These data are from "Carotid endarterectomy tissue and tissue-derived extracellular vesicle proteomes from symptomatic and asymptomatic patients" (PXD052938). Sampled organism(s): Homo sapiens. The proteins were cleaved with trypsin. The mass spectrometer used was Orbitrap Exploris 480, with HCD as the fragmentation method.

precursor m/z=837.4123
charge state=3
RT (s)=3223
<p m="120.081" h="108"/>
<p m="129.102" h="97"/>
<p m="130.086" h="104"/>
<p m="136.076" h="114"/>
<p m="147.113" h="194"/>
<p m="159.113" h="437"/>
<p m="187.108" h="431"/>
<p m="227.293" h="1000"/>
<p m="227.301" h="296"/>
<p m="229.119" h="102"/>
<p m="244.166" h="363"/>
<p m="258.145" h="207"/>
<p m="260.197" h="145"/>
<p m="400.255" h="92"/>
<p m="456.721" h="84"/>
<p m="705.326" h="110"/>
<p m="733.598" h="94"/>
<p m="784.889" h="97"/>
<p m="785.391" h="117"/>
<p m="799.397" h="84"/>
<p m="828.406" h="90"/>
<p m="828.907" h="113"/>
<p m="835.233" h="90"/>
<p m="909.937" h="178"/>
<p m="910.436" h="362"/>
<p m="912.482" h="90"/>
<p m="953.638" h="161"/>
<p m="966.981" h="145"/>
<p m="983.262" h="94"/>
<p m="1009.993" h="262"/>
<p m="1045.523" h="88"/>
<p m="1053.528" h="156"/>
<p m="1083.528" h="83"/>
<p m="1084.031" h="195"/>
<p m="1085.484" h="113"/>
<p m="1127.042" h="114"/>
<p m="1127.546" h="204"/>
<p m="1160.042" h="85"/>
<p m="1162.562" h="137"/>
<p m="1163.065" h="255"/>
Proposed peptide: SVASFSIYSPHTGIQEYQDGVPK
Certainty: 90%
Other candidates: none in contention
Modifications: none
Elemental formula: C113H168N28O37
Theoretical neutral mass: 2509.2125 Da
Error: +1.0 ppm
Intensity explained: 60%
Bond coverage: 10 of 22
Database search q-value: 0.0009
From protein: Carboxypeptidase Q (CPQ, Q9Y646)
Protein positions: 206-228
Organism: Homo sapiens
Fragment ions: 120.081 (Imm-F) | 129.102 (y1-H2O) | 130.086 (y1-NH3) | 136.076 (Imm-Y) | 147.113 (y1) | 159.113 (a2) | 187.108 (b2) | 244.166 (y2) | 258.145 (b3) | 400.255 (y4) | 784.889 (y14²⁺) | 785.391 (y14²⁺+i) | 828.406 (y15²⁺) | 828.907 (y15²⁺+i) | 909.937 (y16²⁺) | 910.436 (y16²⁺+i) | 1009.993 (y18²⁺) | 1083.528 (y19²⁺) | 1084.031 (y19²⁺+i) | 1127.042 (y20²⁺) | 1127.546 (y20²⁺+i) | 1162.562 (y21²⁺) | 1163.065 (y21²⁺+i)